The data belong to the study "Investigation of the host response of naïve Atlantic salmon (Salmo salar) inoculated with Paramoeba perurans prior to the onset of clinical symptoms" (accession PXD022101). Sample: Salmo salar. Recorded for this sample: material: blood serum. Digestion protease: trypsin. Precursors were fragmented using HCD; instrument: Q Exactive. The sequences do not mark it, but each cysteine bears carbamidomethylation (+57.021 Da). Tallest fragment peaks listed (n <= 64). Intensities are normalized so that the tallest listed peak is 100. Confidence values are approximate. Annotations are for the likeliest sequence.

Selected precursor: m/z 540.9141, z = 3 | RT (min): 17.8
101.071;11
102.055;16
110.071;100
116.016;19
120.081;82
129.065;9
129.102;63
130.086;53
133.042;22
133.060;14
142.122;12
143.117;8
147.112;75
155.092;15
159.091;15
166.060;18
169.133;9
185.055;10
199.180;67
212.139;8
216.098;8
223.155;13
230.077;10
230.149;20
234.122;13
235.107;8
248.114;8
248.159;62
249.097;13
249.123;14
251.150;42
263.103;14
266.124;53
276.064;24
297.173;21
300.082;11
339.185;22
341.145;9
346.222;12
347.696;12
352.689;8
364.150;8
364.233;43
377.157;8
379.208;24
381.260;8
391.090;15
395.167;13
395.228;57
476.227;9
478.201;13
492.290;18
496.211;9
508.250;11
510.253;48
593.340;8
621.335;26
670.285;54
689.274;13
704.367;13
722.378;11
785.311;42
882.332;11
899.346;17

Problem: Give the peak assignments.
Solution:
147.112 y1 +K
248.159 y2 +T
395.228 y3 +F
510.253 y4 +D
670.285 y5 +C
785.311 y6 +D
899.346 y7 +N
364.233 b3 +LIH
492.290 b4 +Q
621.335 b5 +E
722.378 b6 +T
476.227 b8²⁺ +ND
129.102 y1-H2O
130.086 y1-NH3
230.149 y2-H2O
882.332 y7-NH3
689.274 y11-NH3²⁺
346.222 b3-H2O
704.367 b6-H2O
352.689 b6-H2O²⁺
199.180 a2
593.340 a5
216.098 int(TN)
223.155 int(IH-CO)
230.077 int(ND)
235.107 int(DF-CO)
249.123 int(FT)
251.150 int(IH)
263.103 int(DF)
266.124 int(HQ)
276.064 int(DC)
364.150 int(DFT)
377.157 int(HQE-H2O)
379.208 int(IHQ)
391.090 int(DCD)
395.167 int(HQE)
496.211 int(HQET)
508.250 int(IHQE)
101.071 imm(Q)
102.055 imm(E)
110.071 imm(H)
120.081 imm(F)
133.042 imm(C(cam))

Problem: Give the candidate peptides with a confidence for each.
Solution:
1. LIHQETNDCDFTK (confidence 90%)
2. LHIQETNDCDFTK (confidence 10%)
Two adjacent residues could be the other way round.

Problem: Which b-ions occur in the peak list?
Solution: b3, b4, b5, b6 and b8.

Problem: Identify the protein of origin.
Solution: Serotransferrin-1 (tf1, P80426), residues 467 to 479; it is shared, with other genes numbering 3.